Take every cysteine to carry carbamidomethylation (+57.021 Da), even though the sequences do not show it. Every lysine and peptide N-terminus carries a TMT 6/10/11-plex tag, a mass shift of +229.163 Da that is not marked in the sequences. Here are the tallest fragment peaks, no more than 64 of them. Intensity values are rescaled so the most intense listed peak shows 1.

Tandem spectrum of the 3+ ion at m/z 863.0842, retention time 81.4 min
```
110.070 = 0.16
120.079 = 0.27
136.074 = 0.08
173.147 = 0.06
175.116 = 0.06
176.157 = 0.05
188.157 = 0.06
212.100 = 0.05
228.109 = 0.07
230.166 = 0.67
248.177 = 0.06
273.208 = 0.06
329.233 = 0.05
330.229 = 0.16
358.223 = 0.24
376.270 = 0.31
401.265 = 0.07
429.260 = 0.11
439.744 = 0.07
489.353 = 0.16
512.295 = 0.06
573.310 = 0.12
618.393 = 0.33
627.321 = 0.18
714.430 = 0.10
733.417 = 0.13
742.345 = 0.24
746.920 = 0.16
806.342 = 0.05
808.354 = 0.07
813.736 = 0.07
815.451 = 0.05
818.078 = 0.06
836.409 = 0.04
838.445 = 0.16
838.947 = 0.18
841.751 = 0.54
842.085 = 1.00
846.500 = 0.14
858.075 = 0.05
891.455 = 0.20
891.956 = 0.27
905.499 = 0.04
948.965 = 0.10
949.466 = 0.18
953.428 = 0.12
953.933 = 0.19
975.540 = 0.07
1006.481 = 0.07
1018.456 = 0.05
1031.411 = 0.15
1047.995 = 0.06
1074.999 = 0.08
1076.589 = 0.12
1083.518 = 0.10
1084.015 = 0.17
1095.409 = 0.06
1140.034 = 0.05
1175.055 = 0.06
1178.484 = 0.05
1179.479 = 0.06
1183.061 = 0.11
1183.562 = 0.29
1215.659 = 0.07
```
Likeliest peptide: QAM[Oxidation]DDCEFLRTELDELK
Probability: 99%
Competing matches: nothing close
Chemical formula: C104[13C]8H181N25[15N]2O38S2; Theoretical neutral mass: 2586.2711 Da; Precursor mass error: -15.6 ppm; Cleavages seen: 13 of 16; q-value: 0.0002; Organism: Mus musculus; Residues whose order the peaks leave open: C6-E7, F8-R10
Matched peaks:
immonium F: 120.079
intact tag: 230.166
a1: 330.229
b1: 358.223
y1: 376.270
a2: 401.265
b2: 429.260
y2: 489.353
b3-CH4SO: 512.295
y3: 618.393
b4-CH4SO: 627.321
y4: 733.417
b5-CH4SO: 742.345
y10++: 746.920
b5: 806.342
precursor-CH4SO+++: 841.751
precursor-CH4SO+++ isotope: 842.085
y5: 846.500
y12++: 891.455
y12++ isotope: 891.956
y13++: 948.965
y13++ isotope: 949.466
y6: 975.540
y14++: 1006.481
b7-CH4SO: 1031.411
y7: 1076.589
b7: 1095.409
b8-CH4SO: 1178.484
b8-CH4SO isotope: 1179.479
y8-NH3: 1215.659

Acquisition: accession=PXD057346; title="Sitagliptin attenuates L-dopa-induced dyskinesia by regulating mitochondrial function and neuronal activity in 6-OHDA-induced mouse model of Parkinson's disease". Biological source: Mus musculus. Experimental condition: run type: fraction series; material: striatum; mixed conditions: vehicle + L-dopa and sitagliptin + L-dopa; fraction: fraction 09. Digestion was done with trypsin. Fragmentation by HCD; spectra measured on Orbitrap Exploris 240.